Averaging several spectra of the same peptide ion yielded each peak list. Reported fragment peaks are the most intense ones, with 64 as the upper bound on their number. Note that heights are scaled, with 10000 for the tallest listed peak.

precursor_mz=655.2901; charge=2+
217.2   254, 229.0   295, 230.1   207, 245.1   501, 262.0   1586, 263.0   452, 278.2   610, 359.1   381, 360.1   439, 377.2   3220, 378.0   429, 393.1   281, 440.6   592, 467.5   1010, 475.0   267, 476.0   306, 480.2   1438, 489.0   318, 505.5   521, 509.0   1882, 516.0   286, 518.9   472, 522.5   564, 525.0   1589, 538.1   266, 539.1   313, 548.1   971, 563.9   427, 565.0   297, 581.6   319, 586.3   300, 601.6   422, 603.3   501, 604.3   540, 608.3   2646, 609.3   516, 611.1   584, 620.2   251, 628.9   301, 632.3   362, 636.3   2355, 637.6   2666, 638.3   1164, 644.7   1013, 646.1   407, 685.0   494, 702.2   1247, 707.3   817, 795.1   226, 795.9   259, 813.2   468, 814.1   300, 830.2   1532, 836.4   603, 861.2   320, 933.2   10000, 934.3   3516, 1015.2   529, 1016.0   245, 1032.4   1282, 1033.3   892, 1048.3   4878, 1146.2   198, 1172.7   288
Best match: FNDPEVQSDMK, probability 0.99
Formula: C55H84N14O21S
Calculated monoisotopic mass: 1308.5656 Da
Species: Schizosaccharomyces pombe
Marked peaks:
y2 278.2
y3 393.1
y4 480.2
y5 608.3
y6 707.3
y7 836.4
y8 933.2
y8^2+ 467.5
y9 1048.3
y9^2+ 525.0
b2 262.0
b3 377.2
b5 603.3
b6 702.2
b7 830.2
b9 1032.4
b2-NH3 245.1
b3-H2O 359.1
b3-NH3 360.1
b5-NH3 586.3
b7-NH3 813.2
y5 isotope 609.3
b7-NH3 isotope 814.1
y8 isotope 934.3
b9 isotope 1033.3

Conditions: The analysed material came from Schizosaccharomyces pombe. Frag. method: CID. MS2 resolution: low (0.5 m/z tolerance).